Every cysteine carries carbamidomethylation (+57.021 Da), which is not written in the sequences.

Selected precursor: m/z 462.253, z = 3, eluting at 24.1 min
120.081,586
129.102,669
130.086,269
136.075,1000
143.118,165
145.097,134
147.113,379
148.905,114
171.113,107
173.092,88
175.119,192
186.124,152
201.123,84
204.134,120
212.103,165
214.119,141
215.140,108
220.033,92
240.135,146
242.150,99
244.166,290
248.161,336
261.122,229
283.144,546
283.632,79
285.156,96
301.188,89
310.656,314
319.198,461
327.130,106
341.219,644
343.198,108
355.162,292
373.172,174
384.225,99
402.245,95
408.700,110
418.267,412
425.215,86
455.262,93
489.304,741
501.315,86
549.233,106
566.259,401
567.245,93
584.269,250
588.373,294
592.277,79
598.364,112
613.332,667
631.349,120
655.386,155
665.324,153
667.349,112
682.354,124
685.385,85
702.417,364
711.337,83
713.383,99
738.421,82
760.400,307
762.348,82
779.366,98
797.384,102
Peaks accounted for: 147.113 is y(1) +K; 248.161 is y(2) +T; 319.198 is y(3) +A; 418.267 is y(4) +V; 489.304 is y(5) +A; 588.373 is y(6) +V; 702.417 is y(7) +N; 373.172 is b(3) +EKD; 584.269 is b(5) +PN; 797.384 is b(7) +VN; 129.102 is y(1)-H2O; 130.086 is y(1)-NH3; 301.188 is y(3)-H2O; 201.123 is y(4)-NH3 2+; 685.385 is y(7)-NH3; 343.198 is y(7)-NH3 2+; 240.135 is b(2)-H2O; 355.162 is b(3)-H2O; 566.259 is b(5)-H2O; 567.245 is b(5)-NH3; 283.632 is b(5)-H2O 2+; 665.324 is b(6)-H2O; 779.366 is b(7)-H2O; 242.150 is internal AVA; 285.156 is internal NVA; 327.130 is internal DPN; 341.219 is internal VAVA; 384.225 is internal VNVA; 425.215 is internal PNVN
ID: EKDPNVNVAVATK
Reliability: secure
Alternatives: nothing close
Theoretical neutral mass: 1383.7358 Da | Share of listed intensity explained: 51% | Cleavages seen: 9 of 12 | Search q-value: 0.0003 | Protein: NADP-dependent oxidoreductase domain-containing protein (KIW84_055380, A0A9D4X078) | Order not fixed by the main ion series: E1-D3, P4-N5

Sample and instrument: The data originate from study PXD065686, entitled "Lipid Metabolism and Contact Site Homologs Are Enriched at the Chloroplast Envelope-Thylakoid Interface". The sample comes from Lathyrus oleraceus. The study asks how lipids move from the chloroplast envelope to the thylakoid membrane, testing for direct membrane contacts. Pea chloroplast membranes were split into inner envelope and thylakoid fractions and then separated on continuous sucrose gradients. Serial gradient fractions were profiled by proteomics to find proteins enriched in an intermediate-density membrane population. Digestion of the proteins employed trypsin. Which instrument? Orbitrap Eclipse.